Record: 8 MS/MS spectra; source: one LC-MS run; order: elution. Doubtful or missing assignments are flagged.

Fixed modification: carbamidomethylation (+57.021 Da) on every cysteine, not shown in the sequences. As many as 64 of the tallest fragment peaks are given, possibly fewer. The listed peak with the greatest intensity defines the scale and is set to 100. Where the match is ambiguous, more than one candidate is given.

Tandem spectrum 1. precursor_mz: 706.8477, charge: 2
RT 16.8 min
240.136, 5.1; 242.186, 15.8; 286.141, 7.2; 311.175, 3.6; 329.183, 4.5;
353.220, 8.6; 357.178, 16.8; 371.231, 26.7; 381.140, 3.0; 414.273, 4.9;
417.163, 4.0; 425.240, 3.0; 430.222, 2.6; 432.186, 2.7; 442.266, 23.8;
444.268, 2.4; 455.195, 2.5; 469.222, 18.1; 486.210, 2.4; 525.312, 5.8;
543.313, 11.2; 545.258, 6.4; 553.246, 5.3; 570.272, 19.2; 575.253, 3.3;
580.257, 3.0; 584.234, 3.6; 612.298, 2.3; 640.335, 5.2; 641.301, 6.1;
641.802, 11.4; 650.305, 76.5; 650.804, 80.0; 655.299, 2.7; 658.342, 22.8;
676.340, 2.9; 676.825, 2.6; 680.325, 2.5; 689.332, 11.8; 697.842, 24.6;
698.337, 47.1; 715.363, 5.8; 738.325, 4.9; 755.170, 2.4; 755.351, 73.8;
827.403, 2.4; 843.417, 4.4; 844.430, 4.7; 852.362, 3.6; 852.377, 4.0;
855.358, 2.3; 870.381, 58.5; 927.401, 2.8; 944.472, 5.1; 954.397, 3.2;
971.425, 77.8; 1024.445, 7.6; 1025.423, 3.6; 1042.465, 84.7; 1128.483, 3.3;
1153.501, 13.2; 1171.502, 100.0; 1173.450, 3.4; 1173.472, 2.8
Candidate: LKEATDGQTYMR [99%]
Theoretical neutral mass: 1411.6766 Da | Precursor mass error: +3.0 ppm | Precursor neutral mass: 1411.681 Da
Matched peaks: 469.222 = y3; 570.272 = y4; 698.337 = y5; 755.351 = y6; 870.381 = y7; 971.425 = y8; 486.210 = y8 2+; 1042.465 = y9; 1171.502 = y10; 650.305 = y11 2+; 242.186 = b2; 371.231 = b3; 442.266 = b4; 543.313 = b5; 658.342 = b6; 715.363 = b7; 843.417 = b8; 944.472 = b9; 553.246 = y4-NH3; 680.325 = y5-H2O; 738.325 = y6-NH3; 852.362 = y7-H2O; 954.397 = y8-NH3; 1024.445 = y9-H2O; 1153.501 = y10-H2O; 641.301 = y11-H2O 2+; 353.220 = b3-H2O; 425.240 = b4-NH3; 640.335 = b6-H2O; 545.258 = b10-H2O 2+; 414.273 = a4; 697.842 = precursor-H2O 2+; 311.175 = int(KEA-H2O); 329.183 = int(KEA); 417.163 = int(EATD); 650.804 = y11 2+ M+1

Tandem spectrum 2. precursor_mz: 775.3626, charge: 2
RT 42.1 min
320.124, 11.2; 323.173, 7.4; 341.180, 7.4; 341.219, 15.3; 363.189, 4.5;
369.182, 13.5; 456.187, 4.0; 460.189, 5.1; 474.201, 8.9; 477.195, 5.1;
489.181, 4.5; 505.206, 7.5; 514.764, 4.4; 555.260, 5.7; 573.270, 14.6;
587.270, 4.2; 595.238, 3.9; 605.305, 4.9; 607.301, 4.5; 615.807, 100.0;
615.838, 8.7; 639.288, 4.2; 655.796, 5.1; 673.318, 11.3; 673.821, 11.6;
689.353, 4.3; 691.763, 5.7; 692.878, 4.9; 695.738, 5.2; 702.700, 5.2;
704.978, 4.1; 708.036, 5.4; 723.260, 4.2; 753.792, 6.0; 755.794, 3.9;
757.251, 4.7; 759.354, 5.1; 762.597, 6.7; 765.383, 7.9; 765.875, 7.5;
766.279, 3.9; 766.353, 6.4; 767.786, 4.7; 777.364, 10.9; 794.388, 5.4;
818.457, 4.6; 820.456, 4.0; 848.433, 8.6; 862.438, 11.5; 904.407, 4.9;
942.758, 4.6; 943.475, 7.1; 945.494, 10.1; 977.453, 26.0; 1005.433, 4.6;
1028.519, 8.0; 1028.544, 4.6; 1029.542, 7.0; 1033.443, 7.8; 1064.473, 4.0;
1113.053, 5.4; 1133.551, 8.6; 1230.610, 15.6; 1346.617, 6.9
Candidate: GFDPGVDTYQEPPK [99%]
Theoretical neutral mass: 1548.7096 Da | Precursor mass error: +0.7 ppm | Precursor neutral mass: 1548.711 Da
Matched peaks: 341.219 = y3; 862.438 = y7; 977.453 = y8; 1133.551 = y10; 1230.610 = y11; 615.807 = y11 2+; 673.318 = y12 2+; 320.124 = b3; 474.201 = b5; 573.270 = b6; 607.301 = y11-NH3 2+; 456.187 = b5-H2O; 555.260 = b6-H2O; 766.353 = precursor-H2O 2+; 673.821 = y12 2+ M+1

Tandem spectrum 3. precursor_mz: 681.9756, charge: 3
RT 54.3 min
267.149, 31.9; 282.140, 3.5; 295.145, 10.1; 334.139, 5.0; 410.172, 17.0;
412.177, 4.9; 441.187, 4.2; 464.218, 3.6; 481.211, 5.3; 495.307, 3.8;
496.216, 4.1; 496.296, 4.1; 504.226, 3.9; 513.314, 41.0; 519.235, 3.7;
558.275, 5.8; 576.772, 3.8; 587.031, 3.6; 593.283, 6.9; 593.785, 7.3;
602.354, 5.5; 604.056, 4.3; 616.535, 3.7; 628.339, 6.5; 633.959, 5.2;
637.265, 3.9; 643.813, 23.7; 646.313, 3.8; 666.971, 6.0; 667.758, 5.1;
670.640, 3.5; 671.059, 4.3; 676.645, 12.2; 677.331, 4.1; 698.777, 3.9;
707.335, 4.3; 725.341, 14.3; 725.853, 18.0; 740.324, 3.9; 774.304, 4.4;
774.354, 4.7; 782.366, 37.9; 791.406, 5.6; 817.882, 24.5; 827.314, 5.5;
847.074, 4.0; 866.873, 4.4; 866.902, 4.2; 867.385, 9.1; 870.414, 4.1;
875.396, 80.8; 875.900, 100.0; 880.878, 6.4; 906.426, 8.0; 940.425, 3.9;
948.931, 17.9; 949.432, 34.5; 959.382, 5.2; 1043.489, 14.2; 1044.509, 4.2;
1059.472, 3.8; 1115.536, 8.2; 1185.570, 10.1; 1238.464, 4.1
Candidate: FFDANYTAAHDYDPVAAR [99%]
Theoretical neutral mass: 2042.9123 Da | Precursor mass error: -3.6 ppm | Precursor neutral mass: 2042.905 Da
Matched peaks: 513.314 = y5; 628.339 = y6; 791.406 = y7; 906.426 = y8; 1043.489 = y9; 1185.570 = y11; 593.283 = y11 2+; 643.813 = y12 2+; 725.341 = y13 2+; 782.366 = y14 2+; 817.882 = y15 2+; 875.396 = y16 2+; 948.931 = y17 2+; 295.145 = b2; 410.172 = b3; 481.211 = b4; 496.296 = y5-NH3; 866.873 = y16-NH3 2+; 940.425 = y17-NH3 2+; 267.149 = a2; 334.139 = int(FDA); 593.785 = y11 2+ M+1; 875.900 = y16 2+ M+1; 949.432 = y17 2+ M+1

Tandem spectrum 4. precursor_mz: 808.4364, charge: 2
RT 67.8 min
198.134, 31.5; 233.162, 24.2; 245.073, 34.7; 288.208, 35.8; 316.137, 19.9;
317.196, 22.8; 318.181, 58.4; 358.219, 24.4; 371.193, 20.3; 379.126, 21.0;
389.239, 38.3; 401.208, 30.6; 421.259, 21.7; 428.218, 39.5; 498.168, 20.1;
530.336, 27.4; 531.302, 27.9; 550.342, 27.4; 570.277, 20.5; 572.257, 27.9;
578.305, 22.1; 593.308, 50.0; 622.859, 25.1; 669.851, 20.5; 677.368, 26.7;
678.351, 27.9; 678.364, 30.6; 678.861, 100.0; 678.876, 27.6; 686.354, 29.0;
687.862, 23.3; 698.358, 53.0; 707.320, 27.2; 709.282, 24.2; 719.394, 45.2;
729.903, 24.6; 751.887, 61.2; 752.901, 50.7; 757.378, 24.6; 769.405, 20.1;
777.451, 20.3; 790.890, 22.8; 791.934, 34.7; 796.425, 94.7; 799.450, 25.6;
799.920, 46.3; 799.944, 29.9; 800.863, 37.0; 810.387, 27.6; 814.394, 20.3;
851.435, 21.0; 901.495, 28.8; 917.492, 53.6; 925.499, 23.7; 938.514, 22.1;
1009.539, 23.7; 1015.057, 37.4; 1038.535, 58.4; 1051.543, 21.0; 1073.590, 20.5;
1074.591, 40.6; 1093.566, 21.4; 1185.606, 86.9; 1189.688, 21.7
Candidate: ELQVHALWTDIYK [80%]
Precursor neutral mass: 1614.858 Da
Matched peaks: 938.514 = y7; 1009.539 = y8; 371.193 = b3; 678.351 = b6; 678.364 = y11-H2O 2+; 678.861 = y11-NH3 2+; 799.920 = precursor-NH3 2+

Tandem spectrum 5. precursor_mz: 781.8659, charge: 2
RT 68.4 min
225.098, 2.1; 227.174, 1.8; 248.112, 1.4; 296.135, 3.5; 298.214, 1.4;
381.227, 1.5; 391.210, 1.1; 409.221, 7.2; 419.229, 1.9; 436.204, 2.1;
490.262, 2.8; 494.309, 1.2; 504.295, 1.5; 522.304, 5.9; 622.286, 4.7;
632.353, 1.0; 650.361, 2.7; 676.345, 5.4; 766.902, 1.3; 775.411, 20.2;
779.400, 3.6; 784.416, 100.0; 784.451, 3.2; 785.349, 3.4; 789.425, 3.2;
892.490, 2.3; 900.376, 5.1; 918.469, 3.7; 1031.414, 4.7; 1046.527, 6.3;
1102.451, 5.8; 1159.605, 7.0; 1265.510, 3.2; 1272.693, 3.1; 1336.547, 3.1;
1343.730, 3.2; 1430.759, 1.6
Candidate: ILAYAMDYW(+15.99)SEGK [85%]
Theoretical neutral mass: 1561.7123 Da | Precursor mass error: +3.2 ppm | Precursor neutral mass: 1561.717 Da
Matched peaks: 622.286 = y5; 785.349 = y6; 900.376 = y7; 1031.414 = y8; 1102.451 = y9; 1265.510 = y10; 1336.547 = y11; 227.174 = b2; 298.214 = b3

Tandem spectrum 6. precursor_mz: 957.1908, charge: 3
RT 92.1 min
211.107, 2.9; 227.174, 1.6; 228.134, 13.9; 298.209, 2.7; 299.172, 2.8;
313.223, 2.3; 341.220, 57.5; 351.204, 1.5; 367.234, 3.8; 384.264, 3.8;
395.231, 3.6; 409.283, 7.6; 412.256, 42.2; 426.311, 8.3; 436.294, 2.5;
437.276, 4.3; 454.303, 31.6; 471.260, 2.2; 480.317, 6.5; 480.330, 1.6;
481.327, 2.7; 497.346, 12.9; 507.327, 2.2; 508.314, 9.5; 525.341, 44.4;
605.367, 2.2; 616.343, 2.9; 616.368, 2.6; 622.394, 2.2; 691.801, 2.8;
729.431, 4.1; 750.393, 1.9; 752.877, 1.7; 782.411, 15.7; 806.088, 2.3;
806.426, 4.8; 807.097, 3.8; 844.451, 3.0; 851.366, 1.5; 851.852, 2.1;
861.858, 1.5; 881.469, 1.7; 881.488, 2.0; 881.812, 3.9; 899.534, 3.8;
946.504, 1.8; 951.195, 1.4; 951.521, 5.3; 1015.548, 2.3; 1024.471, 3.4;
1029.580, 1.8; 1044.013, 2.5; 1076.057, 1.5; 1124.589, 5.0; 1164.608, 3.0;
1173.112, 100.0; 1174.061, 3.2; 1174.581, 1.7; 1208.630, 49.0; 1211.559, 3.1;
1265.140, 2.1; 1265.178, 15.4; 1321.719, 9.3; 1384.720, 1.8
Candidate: INLIAPPLYVVTATCLDRNEGLDALK [90%]
Theoretical neutral mass: 2868.5419 Da | Precursor mass error: +3.0 ppm | Precursor neutral mass: 2868.551 Da
Matched peaks: 616.368 = y6; 1015.548 = y9; 752.877 = y13 2+; 1076.057 = y19 2+; 1124.589 = y20 2+; 1173.112 = y21 2+; 1208.630 = y22 2+; 1265.178 = y23 2+; 1321.719 = y24 2+; 228.134 = b2; 341.220 = b3; 454.303 = b4; 525.341 = b5; 622.394 = b6; 1164.608 = y21-NH3 2+; 211.107 = b2-NH3; 436.294 = b4-H2O; 437.276 = b4-NH3; 507.327 = b5-H2O; 508.314 = b5-NH3; 605.367 = b6-NH3; 313.223 = a3; 426.311 = a4; 497.346 = a5; 951.195 = precursor-H2O 3+; 951.521 = precursor-NH3 3+; 227.174 = int(LI); 412.256 = int(NLIA); 471.260 = int(PPLY)

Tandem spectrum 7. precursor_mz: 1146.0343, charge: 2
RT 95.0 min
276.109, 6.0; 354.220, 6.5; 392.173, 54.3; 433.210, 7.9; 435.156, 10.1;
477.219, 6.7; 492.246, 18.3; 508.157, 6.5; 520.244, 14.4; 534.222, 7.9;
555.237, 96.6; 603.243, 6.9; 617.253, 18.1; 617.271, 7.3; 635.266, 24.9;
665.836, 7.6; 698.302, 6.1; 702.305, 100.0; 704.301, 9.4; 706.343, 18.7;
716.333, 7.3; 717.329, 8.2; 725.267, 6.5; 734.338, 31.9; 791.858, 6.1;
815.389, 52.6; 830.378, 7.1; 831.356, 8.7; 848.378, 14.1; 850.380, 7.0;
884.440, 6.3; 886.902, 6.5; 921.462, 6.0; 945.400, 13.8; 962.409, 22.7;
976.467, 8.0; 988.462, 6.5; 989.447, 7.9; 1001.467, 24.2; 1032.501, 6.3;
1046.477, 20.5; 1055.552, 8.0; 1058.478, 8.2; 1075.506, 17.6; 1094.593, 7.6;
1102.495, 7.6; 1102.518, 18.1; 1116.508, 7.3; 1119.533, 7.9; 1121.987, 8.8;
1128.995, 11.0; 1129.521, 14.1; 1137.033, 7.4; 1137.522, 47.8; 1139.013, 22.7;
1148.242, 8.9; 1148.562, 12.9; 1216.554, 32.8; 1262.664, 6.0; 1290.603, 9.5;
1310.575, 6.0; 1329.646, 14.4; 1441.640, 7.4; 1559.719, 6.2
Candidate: SIDGFDVNNLNTWLFYGCR [99%]
Theoretical neutral mass: 2290.0477 Da | Precursor mass error: +2.8 ppm | Precursor neutral mass: 2290.054 Da
Matched peaks: 392.173 = y3; 555.237 = y4; 702.305 = y5; 815.389 = y6; 1001.467 = y7; 1102.518 = y8; 1216.554 = y9; 1329.646 = y10; 988.462 = y16 2+; 520.244 = b5; 635.266 = b6; 734.338 = b7; 848.378 = b8; 1075.506 = b10; 1290.603 = b12; 617.253 = b6-H2O; 716.333 = b7-H2O; 830.378 = b8-H2O; 831.356 = b8-NH3; 945.400 = b9-NH3; 1058.478 = b10-NH3; 492.246 = a5; 706.343 = a7; 1137.033 = precursor-H2O 2+; 1137.522 = precursor-NH3 2+; 433.210 = int(IDGF); 435.156 = int(DGFD)

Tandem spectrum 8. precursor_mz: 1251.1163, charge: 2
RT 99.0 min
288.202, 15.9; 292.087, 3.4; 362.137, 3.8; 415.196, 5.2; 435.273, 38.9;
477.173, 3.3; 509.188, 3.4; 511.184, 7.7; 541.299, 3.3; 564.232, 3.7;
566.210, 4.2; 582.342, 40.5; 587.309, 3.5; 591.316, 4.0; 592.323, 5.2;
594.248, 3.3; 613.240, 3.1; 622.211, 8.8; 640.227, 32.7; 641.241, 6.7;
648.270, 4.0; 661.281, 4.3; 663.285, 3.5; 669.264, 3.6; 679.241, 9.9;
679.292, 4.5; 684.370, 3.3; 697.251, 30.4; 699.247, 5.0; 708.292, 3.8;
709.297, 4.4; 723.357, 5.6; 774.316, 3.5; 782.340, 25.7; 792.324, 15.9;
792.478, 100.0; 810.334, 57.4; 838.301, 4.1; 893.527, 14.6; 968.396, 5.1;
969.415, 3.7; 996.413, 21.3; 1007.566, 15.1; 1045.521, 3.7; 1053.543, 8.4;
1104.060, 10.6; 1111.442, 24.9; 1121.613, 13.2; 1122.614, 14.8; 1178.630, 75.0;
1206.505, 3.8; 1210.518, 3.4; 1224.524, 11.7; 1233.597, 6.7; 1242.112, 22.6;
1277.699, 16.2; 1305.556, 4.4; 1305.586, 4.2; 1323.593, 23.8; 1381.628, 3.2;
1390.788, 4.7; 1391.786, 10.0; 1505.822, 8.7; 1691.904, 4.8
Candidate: MYTDEGIWDLVGNNTPIFFLR [99%]
Theoretical neutral mass: 2500.2097 Da | Precursor mass error: +3.3 ppm | Precursor neutral mass: 2500.218 Da
Matched peaks: 288.202 = y2; 435.273 = y3; 582.342 = y4; 792.478 = y6; 893.527 = y7; 1007.566 = y8; 1121.613 = y9; 1178.630 = y10; 1277.699 = y11; 1390.788 = y12; 1505.822 = y13; 1691.904 = y14; 1053.543 = y18 2+; 1104.060 = y19 2+; 511.184 = b4; 640.227 = b5; 697.251 = b6; 810.334 = b7; 996.413 = b8; 1111.442 = b9; 1224.524 = b10; 1323.593 = b11; 622.211 = b5-H2O; 679.241 = b6-H2O; 792.324 = b7-H2O; 1206.505 = b10-H2O; 1305.586 = b11-H2O; 782.340 = a7; 1242.112 = precursor-H2O 2+; 415.196 = int(IWD); 509.188 = int(YTDE); 1122.614 = y9 M+1

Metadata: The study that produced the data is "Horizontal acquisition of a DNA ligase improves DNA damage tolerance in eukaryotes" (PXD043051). Sampled organism(s): Adineta vaga. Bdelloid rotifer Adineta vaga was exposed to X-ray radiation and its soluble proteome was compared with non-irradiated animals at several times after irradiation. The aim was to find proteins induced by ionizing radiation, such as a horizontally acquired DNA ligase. Experimental condition: material: whole animal soluble protein extract. The proteins had been digested by trypsin. Note that the instrument was timsTOF Pro.